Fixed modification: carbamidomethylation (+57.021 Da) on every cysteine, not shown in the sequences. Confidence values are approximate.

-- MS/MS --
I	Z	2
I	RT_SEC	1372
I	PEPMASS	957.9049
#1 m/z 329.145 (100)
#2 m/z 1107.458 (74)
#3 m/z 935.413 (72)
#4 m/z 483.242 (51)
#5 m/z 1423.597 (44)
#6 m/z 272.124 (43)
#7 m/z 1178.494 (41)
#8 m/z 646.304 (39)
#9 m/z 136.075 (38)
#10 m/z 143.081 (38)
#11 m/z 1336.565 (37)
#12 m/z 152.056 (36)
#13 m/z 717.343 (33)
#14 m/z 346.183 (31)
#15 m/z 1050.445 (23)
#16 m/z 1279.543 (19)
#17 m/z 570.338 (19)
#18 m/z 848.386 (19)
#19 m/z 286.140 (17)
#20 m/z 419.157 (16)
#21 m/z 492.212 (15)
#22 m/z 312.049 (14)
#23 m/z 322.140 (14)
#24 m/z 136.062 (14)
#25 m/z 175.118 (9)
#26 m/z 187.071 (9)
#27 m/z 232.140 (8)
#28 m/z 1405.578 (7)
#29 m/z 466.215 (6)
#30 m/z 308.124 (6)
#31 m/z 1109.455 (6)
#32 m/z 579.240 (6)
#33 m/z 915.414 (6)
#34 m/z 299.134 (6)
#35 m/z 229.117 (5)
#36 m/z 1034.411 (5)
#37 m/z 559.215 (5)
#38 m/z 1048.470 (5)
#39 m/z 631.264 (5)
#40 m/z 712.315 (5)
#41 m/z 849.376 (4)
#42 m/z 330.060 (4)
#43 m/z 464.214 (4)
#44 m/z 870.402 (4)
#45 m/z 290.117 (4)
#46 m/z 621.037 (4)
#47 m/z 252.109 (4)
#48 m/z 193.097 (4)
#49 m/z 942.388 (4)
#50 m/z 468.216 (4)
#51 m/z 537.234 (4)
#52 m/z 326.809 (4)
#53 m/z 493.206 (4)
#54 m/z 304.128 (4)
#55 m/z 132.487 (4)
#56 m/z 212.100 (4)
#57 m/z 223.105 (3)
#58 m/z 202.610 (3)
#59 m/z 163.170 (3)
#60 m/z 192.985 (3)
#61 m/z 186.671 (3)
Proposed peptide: [Carbamyl]-VEGYSGTAGDSMAYHNGR (prob. 99%)
Modifications: carbamylation on the N-terminus | Chemical formula: C78H115N25O30S | Mass error: -0.5 ppm | From protein: Tenascin (TNC, P24821) | Observed mass: 1913.795 Da | Residues the ladder does not order: none
Fragment ions: [(329.15, "b3"), (1107.46, "y10"), (935.41, "y8"), (483.24, "y4"), (1423.60, "y14"), (272.12, "b2"), (1178.49, "y11"), (646.30, "y5"), (136.08, "Y immonium"), (143.08, "b1"), (1336.57, "y13"), (717.34, "y6"), (346.18, "y3"), (1050.45, "y9"), (1279.54, "y12"), (848.39, "y7"), (492.21, "b4"), (175.12, "y1"), (187.07, "internal-EG"), (232.14, "y2"), (1405.58, "y14-18"), (466.22, "y4-17"), (308.12, "internal-GYS"), (579.24, "b5"), (464.21, "a4"), (290.12, "internal-SMA"), (252.11, "internal-HN")]

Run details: The biological material was derived from Homo sapiens. Experimental condition: material: lung tissue; clinical group: lung squamous cell carcinoma tumor; method: label-free LC-MS/MS, Q Exactive, basic reversed-phase fractionation; fraction: bRPLC fraction 05. Proteolysis: trypsin. Tandem mass spectra were obtained by HCD.